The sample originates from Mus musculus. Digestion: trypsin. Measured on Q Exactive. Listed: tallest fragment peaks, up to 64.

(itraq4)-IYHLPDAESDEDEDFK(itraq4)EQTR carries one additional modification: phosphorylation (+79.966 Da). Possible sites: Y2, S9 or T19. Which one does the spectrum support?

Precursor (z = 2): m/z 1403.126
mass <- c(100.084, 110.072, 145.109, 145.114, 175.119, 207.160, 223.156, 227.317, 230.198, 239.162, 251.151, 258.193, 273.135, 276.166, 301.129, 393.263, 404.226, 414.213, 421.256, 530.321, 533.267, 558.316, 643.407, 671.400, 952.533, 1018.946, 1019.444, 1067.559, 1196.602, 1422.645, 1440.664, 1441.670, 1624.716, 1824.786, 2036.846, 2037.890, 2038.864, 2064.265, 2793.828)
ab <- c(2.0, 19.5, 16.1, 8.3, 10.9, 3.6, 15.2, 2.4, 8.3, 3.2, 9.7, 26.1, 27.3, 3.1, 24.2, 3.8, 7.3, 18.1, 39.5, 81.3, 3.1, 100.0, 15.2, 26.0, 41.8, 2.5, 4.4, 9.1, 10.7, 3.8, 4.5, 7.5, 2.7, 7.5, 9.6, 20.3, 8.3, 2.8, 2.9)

Localization to S9 is in line with b2 at 421.256, b3 at 558.316 and b4 at 671.400; localization to Y2 is not. A modification at S9 accounts for y6 at 952.533, y7 at 1067.559 and y8 at 1196.602, whereas one at T19 does not. Modification site S9, peptide (itraq4)-IYHLPDAES(ph)DEDEDFK(itraq4)EQTR.

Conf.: 99%
Ion assignments: 558.316 = b3 | 530.321 = a3 | 952.533 = y6 | 421.256 = b2 | 273.135 = internal YH-CO | 258.193 = b1 | 671.400 = b4 | 301.129 = internal YH | 110.072 = imm(H) | 414.213 = internal YHL | 145.109 = intact tag | 643.407 = a4 | 223.156 = internal HL-CO | 175.119 = y1 | 1196.602 = y8 | 251.151 = internal HL | 1067.559 = y7 | 230.198 = a1 | 1824.786 = y14-H3PO4 | 1441.670 = y10 iso1 | 404.226 = y3 | 1440.664 = y10 | 1019.444 = y16-H3PO4^2+ iso1 | 393.263 = a2 | 533.267 = y4 | 276.166 = y2 | 1624.716 = y12-H3PO4 | 1018.946 = y16-H3PO4^2+